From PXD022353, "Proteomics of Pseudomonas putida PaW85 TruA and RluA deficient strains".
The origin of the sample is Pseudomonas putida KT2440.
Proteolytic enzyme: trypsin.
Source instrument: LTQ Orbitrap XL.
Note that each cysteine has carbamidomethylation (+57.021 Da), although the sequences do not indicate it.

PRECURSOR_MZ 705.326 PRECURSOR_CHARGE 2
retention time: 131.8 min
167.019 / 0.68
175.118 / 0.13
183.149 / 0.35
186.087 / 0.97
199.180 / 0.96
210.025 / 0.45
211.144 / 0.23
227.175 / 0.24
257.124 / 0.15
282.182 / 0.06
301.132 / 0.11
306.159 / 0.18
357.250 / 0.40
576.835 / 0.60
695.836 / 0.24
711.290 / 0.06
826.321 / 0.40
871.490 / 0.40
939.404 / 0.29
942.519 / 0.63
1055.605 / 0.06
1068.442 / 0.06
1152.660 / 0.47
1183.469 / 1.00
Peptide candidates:
  LLDELDEDYER [99%]
PTMs: none | Molecular formula: C60H92N14O25 | Calculated monoisotopic mass: 1408.6358 Da | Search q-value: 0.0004 | Neutral mass: 1408.637 Da
Peak labels: y1 at 175.118 | y5 at 711.290 | y6 at 826.321 | y7 at 939.404 | y8 at 1068.442 | y9 at 1183.469 | b2 at 227.175 | a2 at 199.180
Likely co-fragmented peptide: ANAPLASADGLAPLK (2+), giving b2 at 186.087 | b3 at 257.124 | y3 at 357.250 | y9 at 871.490 | y10 at 942.519 | y11 at 1055.605 | y12 at 1152.660